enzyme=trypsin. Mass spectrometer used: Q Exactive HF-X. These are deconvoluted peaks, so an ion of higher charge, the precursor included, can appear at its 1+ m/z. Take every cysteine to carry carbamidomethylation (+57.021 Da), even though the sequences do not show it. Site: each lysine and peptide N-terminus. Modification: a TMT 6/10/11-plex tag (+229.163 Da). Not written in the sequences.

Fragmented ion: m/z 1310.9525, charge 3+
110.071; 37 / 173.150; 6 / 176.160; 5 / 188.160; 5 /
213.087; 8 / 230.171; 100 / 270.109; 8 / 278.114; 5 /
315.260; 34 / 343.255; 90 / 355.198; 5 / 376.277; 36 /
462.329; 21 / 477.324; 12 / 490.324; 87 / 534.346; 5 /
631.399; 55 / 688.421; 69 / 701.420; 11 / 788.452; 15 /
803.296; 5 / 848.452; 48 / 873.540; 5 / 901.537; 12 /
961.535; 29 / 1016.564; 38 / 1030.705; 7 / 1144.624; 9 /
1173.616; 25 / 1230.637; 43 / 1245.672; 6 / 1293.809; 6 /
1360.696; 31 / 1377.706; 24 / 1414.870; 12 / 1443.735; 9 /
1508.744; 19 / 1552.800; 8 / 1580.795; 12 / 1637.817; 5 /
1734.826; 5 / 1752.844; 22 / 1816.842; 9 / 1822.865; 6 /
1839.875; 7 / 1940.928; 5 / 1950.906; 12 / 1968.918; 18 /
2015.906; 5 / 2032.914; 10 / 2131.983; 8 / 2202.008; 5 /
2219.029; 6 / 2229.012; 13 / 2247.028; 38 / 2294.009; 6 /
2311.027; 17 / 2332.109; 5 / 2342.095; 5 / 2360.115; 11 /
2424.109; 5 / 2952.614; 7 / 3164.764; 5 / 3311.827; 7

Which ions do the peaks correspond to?
* 376.277 = y1 +K
* 477.324 = y2 +T
* 534.346 = y3 +G
* 631.399 = y4 +P
* 688.421 = y5 +G
* 848.452 = y6 +C
* 961.535 = y7 +I
* 1173.616 = y9 +PD
* 1230.637 = y10 +G
* 1377.706 = y11 +F
* 1508.744 = y12 +M
* 2424.109 = y20
* 343.255 = b1 +L
* 490.324 = b2 +F
* 701.420 = b4 +PN
* 788.452 = b5 +S
* 901.537 = b6 +L
* 1016.564 = b7 +D
* 1144.624 = b8 +Q
* 1245.672 = b9 +T
* 1360.696 = b10 +D
* 1816.842 = b14
* 2032.914 = b16 +SE
* 1443.735 = b11-CH4SO
* 1580.795 = b12-CH4SO
* 1637.817 = b13-CH4SO
* 1752.844 = b14-CH4SO
* 1839.875 = b15-CH4SO
* 1968.918 = b16-CH4SO
* 2015.906 = b16-NH3
* 2131.983 = b17-CH4SO
* 315.260 = a1
* 462.329 = a2
* 873.540 = a6
* 213.087 = internal PD
* 270.109 = internal GPD
* 278.114 = internal YN
* 110.071 = imm(H)
* 230.171 = cleaved tag

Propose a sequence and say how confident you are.
LFPNSLDQTDM(ox)HGDSEYNIMFGPDICGPGTK
Confidence: confident, 98%
Close rivals: none

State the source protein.
Calreticulin (CALR, P27797), residues 112 to 142.